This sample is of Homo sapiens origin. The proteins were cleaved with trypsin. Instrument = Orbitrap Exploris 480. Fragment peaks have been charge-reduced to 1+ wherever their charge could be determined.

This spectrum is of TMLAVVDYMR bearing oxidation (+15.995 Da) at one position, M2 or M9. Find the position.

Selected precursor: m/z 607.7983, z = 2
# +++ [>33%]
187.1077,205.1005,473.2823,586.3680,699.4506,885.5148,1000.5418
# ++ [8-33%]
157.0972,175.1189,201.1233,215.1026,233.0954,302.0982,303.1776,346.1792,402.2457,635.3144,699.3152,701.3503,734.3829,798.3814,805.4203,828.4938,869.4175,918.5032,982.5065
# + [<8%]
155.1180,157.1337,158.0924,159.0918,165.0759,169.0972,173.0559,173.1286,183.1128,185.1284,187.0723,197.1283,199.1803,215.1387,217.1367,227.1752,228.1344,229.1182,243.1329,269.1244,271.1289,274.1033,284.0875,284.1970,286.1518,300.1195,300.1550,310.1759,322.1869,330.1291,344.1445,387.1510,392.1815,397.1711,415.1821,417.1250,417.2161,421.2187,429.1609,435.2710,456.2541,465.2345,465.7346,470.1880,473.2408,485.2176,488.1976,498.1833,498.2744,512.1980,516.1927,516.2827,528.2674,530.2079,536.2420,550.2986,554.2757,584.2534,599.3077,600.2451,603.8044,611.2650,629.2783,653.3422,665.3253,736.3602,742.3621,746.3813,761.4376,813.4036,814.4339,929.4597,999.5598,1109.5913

On the basis of b2 at 233.0954, y5 at 699.3152 and y7 at 869.4175, the site that fits is M9, not M2. The peptide is TMLAVVDYM[Oxidation]R, with the modification on M9.

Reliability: 0.99
Annotation:
- 158.0924: y1-NH3
- 175.1189: y1
- 205.1005: a2
- 233.0954: b2
- 284.1970: internal LAV
- 346.1792: b3
- 417.2161: b4
- 421.2187: y3-CH4SO
- 485.2176: y3
- 498.2744: b5-H2O
- 516.2827: b5
- 600.2451: y4
- 635.3144: y5-CH4SO
- 699.3152: y5
- 734.3829: y6-CH4SO
- 798.3814: y6
- 805.4203: y7-CH4SO
- 869.4175: y7
- 918.5032: y8-CH4SO
- 982.5065: y8